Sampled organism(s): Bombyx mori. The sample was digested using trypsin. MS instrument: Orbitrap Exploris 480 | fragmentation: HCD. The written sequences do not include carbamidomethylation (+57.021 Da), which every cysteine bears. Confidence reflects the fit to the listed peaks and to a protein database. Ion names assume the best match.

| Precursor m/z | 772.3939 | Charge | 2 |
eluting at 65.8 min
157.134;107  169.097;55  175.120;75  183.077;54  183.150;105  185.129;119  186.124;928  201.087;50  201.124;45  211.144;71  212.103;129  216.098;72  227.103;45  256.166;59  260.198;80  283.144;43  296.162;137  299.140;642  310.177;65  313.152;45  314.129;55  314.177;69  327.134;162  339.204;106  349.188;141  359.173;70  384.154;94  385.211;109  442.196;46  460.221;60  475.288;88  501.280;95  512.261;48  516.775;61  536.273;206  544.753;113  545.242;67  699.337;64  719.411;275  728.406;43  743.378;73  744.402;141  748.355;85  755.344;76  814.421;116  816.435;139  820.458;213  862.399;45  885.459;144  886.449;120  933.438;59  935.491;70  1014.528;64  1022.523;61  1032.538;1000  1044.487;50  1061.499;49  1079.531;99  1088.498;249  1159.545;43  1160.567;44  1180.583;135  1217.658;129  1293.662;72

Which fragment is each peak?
{"y9": 1032.538, "a2": 299.140, "y6": 719.411, "y7": 820.458, "b2": 327.134, "int(YGK)": 349.188, "y11": 1217.658, "b3": 384.154, "y4": 475.288, "y2": 260.198, "y8": 935.491, "b12^2": 699.337, "y9-H2O": 1014.528, "y9^2": 516.775, "int(PFSQ)": 460.221}

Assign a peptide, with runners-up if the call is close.
YYGKPDTPFSQLK
Confidence in the match: 0.99

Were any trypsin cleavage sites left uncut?
No, none.

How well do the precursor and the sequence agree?
Calculation gives m/z 772.3932, hence an error of +0.9 ppm.

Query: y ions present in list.
y2, y4, y6, y7, y8, y9 and y11.

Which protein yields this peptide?
Mitochondrial ATP synthase F chain (A0A8R2AQH8), residues 23 to 35.